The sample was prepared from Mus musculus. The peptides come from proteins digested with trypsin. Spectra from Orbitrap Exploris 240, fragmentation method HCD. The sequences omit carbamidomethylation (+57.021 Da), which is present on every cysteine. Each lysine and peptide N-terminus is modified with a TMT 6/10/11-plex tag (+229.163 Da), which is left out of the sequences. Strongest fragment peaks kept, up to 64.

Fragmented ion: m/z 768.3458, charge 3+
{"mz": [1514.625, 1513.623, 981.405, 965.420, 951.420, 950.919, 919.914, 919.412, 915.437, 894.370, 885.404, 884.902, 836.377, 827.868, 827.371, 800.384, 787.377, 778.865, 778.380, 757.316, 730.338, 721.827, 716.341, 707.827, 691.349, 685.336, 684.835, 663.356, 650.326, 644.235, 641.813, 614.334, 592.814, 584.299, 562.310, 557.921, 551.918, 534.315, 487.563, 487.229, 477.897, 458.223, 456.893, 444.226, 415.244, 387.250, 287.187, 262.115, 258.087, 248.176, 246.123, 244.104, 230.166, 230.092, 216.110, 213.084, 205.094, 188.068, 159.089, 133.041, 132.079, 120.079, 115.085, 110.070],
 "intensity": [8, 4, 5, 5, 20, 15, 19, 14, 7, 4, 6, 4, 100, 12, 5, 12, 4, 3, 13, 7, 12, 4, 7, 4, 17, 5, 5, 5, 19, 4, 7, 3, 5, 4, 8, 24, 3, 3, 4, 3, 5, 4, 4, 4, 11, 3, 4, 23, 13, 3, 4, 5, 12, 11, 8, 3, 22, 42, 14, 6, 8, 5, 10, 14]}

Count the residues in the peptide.
Its length is 17 residues.

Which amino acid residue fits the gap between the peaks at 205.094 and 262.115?
Between the peaks lies a gap of 57.021, matching glycine (G), for which the residue mass is 57.021.

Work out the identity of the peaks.
205.094 [y1]; 262.115 [y2]; 287.187 [b1]; 415.244 [b2]; 562.310 [b3]; 691.349 [b4]; 778.380 [b5]; 915.437 [b6]; 458.223 [b6++]; 592.814 [b8++]; 650.326 [b9++]; 730.338 [b10++]; 778.865 [b11++]; 836.377 [b12++]; 884.902 [b13++]; 244.104 [y2-H2O]; 584.299 [b8-NH3++]; 641.813 [b9-NH3++]; 721.827 [b10-NH3++]; 827.371 [b12-H2O++]; 827.868 [b12-NH3++]; 387.250 [a2]; 534.315 [a3]; 663.356 [a4]; 213.084 [internal-PD]; 230.092 [internal-CP-CO]; 258.087 [internal-CP]; 110.070 [immonium H]; 120.079 [immonium F]; 133.041 [immonium C(cam)]; 159.089 [immonium W]; 230.166 [cleaved tag]; 885.404 [b13++ iso1]

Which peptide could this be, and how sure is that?
1) GQFESHLRDCPDPCIGW: 99%

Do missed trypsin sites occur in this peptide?
1; cleavage was missed after R8.

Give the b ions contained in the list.
b1, b2, b3, b4, b5, b6, b8, b9, b10, b11, b12 and b13.